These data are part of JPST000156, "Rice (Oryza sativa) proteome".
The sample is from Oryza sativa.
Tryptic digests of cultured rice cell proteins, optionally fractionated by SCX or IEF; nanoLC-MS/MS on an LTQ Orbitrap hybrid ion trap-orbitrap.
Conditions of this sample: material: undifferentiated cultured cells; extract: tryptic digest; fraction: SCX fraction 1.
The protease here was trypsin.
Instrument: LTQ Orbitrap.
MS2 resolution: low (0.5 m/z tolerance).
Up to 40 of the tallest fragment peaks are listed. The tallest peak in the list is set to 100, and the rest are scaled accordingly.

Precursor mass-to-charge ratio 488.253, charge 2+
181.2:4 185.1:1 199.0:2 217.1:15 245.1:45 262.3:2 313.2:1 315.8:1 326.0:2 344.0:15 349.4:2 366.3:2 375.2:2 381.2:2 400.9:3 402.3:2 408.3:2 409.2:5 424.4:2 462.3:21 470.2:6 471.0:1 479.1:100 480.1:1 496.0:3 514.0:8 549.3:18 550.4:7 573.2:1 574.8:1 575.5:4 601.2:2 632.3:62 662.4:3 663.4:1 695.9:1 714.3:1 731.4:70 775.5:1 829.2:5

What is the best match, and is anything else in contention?
1) DEVGLSLDK (99%)

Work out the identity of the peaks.
217.1 (a2), 245.1 (b2), 262.3 (y2), 326.0 (b3-H2O), 344.0 (b3), 400.9 (b4), 462.3 (y4), 479.1 (parent-H2O^2), 514.0 (b5), 601.2 (b6), 632.3 (y6), 731.4 (y7), 829.2 (b8)

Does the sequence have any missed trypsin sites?
Zero missed sites.